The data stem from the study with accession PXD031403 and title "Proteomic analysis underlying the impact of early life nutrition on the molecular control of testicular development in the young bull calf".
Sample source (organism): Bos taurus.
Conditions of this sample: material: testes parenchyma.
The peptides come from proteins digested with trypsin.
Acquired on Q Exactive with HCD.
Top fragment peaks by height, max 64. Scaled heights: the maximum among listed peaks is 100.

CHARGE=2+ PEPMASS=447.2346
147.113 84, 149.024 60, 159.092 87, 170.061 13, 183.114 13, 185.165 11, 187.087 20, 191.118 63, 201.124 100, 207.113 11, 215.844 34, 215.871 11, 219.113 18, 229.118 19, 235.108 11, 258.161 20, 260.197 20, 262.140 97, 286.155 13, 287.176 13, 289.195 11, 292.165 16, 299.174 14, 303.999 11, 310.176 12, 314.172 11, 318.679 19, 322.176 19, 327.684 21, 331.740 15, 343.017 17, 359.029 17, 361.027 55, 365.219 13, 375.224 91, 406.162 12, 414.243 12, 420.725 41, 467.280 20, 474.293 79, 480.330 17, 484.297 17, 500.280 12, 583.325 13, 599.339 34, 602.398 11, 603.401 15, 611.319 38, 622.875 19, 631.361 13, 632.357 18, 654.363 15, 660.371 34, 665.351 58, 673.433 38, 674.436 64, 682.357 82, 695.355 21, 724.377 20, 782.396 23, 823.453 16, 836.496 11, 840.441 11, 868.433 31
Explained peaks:
- 147.11: y1
- 260.20: y2
- 665.35: y5
- 229.12: b2
- 500.28: y4-H2O
- 201.12: a2
Interpretation: DLFEELK 0.75; alternatively another sequence or form 0.25
Neutral mass: 892.455 Da